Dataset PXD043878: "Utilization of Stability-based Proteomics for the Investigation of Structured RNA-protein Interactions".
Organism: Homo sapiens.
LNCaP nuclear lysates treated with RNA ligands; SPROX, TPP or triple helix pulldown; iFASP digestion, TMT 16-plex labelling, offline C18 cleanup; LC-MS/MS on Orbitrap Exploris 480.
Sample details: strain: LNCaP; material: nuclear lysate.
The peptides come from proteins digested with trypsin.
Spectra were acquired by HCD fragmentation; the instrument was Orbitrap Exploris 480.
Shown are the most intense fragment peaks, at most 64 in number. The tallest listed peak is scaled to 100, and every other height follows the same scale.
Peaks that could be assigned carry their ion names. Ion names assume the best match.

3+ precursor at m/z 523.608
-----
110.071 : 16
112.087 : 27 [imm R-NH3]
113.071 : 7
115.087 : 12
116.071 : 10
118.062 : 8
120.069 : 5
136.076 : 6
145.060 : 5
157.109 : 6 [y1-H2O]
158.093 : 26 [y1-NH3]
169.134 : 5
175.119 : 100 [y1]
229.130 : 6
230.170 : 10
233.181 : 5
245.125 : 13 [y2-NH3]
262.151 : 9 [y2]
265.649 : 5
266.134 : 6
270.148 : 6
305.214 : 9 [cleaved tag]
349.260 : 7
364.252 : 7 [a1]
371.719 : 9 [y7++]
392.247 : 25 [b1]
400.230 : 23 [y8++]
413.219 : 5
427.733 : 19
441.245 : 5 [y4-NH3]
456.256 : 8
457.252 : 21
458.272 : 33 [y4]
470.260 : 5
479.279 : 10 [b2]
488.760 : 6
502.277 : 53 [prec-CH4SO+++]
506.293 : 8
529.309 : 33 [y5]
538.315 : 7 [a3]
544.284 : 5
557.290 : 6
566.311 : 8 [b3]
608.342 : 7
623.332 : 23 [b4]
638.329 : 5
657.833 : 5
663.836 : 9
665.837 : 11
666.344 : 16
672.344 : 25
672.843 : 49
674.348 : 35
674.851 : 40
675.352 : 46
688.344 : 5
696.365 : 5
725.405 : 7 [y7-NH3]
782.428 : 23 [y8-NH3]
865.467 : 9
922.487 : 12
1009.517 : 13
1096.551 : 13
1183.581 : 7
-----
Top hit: [TMTpro]-SSSGM[Oxidation]GGRAPVSR 99%
Mods: a TMTpro tag on the N-terminus and oxidation on M5
Chemical formula: C56[13C]7H110N20[15N]2O22S
Bonds covered: 10 of 12
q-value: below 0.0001
From protein: RNA-binding motif protein, X chromosome (RBMX, P38159)
Species: Homo sapiens